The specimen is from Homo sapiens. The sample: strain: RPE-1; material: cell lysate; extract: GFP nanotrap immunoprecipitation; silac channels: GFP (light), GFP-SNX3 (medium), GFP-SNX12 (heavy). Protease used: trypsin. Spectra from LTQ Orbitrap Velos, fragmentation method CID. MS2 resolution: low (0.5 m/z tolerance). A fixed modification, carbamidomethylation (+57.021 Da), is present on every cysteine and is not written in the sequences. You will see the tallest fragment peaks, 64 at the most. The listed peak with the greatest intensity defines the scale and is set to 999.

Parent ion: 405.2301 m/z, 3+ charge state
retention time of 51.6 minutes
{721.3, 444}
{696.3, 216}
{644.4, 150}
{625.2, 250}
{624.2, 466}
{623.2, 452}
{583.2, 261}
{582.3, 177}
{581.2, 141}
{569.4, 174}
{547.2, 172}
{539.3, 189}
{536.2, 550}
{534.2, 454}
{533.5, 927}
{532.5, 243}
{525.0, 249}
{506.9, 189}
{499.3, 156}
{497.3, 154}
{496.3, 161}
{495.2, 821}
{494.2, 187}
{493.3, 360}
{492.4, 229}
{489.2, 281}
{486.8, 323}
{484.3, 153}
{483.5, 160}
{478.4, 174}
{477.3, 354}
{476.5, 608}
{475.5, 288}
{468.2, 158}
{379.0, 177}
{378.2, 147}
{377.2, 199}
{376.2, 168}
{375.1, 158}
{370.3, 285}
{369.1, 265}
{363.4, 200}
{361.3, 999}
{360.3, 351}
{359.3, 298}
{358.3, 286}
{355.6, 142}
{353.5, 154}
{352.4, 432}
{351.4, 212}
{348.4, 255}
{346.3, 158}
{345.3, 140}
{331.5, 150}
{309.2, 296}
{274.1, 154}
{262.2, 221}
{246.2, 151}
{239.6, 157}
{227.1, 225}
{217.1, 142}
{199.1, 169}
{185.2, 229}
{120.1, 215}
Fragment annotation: y5++ (361.3) | y3 (495.2) | y4 (624.2) | y8++ (534.2) | y5 (721.3) | b4 (493.3) | b6++ (360.3) | y2 (309.2) | y4 isotope (625.2) | b2 (262.2) | imm(F) (120.1) | b3-NH3 (377.2) | b3-H2O (376.2) | y3 isotope (496.3)
Peptide candidates:
#1 FNK(+4)VPEWQR(+6) 0.99
Elemental formula: C50[13C]6H78[2H]4N16O14; Theoretical neutral mass: 1212.6649 Da; Protein: DnaJ homolog subfamily C member 13 (DNAJC13, O75165); Position in protein: 694-702; Neutral mass: 1212.668 Da